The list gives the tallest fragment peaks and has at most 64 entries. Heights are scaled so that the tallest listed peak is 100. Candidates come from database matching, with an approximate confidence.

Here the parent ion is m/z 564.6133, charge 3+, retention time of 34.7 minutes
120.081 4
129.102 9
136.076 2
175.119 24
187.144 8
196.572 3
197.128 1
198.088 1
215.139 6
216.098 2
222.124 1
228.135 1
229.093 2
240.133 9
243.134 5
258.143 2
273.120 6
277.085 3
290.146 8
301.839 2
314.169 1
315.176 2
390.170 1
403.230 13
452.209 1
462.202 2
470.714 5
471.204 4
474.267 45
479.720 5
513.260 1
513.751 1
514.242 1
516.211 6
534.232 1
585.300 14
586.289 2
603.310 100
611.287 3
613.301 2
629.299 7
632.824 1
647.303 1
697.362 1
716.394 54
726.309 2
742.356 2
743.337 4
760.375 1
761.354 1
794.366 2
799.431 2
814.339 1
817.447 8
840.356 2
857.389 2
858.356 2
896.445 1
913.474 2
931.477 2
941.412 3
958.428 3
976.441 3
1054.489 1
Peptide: EKM(ox)ELNNTLEAIDR (secure, 99%)
Modifications: oxidation on M3
Molecular formula: C69H118N20O27S
Calculated mass: 1690.8196 Da
Precursor mass error: -0.9 ppm
Intensity explained: 85%
Bonds covered: 10 of 13
Protein match: EDC4-like protein pdc1 beta-propeller domain-containing protein (SMACR_04128, A0A8S8ZG54)
Location: 1531-1544
Protein's organism: Sordaria macrospora
Precursor neutral mass: 1690.818 Da
Order not shown by the fragments: E1-K2, M3-L5
Matched peaks: y1 = 175.119 | int TL-CO = 187.144 | int TL-H2O = 197.128 | int NT-H2O = 198.088 | int TL = 215.139 | int NT = 216.098 | int LN = 228.135 | int NN = 229.093 | b2-H2O = 240.133 | int EL = 243.134 | b2 = 258.143 | y2-NH3 = 273.120 | int M(ox)E = 277.085 | y2 = 290.146 | int LEA = 314.169 | int M(ox)EL = 390.170 | y3 = 403.230 | y4 = 474.267 | b8-H2O++ = 479.720 | b4-H2O = 516.211 | y5-H2O = 585.300 | y5-NH3 = 586.289 | y5 = 603.310 | b5-H2O = 629.299 | b5 = 647.303 | y6 = 716.394 | b6-H2O = 743.337 | b6 = 761.354 | y7-H2O = 799.431 | y7 = 817.447 | b7-H2O = 857.389 | y8-H2O = 913.474 | y8 = 931.477 | b8-H2O = 958.428 | b8 = 976.441

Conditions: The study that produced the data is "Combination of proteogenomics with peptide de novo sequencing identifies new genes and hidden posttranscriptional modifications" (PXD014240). Sampled organism(s): Sordaria macrospora. The sample: strain: R19027 (wild type); genotype: wild type; genome: PRJNA391581; material: mycelium; time: 7 days; medium: BMM liquid medium; method: trypsin digestion, pH 8. The peptides come from proteins digested with trypsin.